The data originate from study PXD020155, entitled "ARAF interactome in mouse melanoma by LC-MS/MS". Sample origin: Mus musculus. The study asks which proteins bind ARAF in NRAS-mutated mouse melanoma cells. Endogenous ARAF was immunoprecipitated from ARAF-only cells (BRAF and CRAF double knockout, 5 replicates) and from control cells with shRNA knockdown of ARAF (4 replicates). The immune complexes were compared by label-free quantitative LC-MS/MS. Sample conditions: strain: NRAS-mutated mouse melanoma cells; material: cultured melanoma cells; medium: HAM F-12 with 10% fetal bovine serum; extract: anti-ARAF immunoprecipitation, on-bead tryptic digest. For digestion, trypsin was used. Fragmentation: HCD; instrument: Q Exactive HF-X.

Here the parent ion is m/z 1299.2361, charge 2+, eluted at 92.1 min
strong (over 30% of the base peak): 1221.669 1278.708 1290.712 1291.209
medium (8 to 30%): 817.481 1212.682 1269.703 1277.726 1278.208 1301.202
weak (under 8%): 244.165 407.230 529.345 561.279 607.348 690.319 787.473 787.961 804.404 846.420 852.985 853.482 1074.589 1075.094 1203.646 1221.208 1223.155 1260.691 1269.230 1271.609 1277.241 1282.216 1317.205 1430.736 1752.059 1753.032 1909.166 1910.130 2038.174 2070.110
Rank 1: FQREERPLFPQILATIELLQR (90%)
PTMs: none; Monoisotopic mass: 2596.4489 Da; Error: +3.4 ppm; Share of listed intensity explained: 41%; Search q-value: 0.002; Protein: Serine/threonine-protein kinase A-Raf (Araf, P04627); Taxon: Mus musculus; Neutral mass: 2596.458 Da
Peaks accounted for: 529.35 (y4+), 561.28 (b4+), 690.32 (b5+), 846.42 (b6+), 1075.09 (y18-NH3++), 1290.71 (precursor-NH3++), 1291.21 (precursor-NH3++ iso1), 1752.06 (y15+)